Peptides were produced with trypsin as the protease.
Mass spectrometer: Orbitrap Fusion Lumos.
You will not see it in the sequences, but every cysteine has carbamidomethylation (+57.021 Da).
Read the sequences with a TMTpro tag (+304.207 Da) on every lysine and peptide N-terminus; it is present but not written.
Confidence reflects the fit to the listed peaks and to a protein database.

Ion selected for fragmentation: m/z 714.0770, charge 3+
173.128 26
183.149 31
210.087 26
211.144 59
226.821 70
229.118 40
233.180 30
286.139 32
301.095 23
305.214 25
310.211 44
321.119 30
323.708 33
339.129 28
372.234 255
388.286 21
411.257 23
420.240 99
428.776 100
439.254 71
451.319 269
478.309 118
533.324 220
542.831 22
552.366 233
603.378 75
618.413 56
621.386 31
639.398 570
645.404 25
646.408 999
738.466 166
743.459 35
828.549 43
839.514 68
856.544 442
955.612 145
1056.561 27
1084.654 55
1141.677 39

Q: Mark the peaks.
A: 451.319: y1 +K | 552.366: y2 +T | 639.398: y3 +S | 738.466: y4 +V | 839.514: y5 +T | 1056.561: y7 +GC | 420.240: b1 +D | 533.324: b2 +L | 646.408: b3 +L | 743.459: b4 +P | 856.544: b5 +L | 955.612: b6 +V | 1084.654: b7 +E | 1141.677: b8 +G | 621.386: y3-H2O | 411.257: y5-H2O++ | 618.413: a3 | 828.549: a5 | 183.149: int LP-CO | 211.144: int LP | 229.118: int VE | 286.139: int VEG | 310.211: int PLV | 439.254: int PLVE | 305.214: whole tag

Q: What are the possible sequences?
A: DLLPLVEGCTVSTK
Estimated confidence: 0.99

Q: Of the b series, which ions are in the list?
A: b1, b2, b3, b4, b5, b6, b7 and b8.

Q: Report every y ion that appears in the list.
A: y1, y2, y3, y4, y5 and y7.

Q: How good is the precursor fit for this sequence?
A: The expected m/z is 714.0775, making the error -0.7 ppm.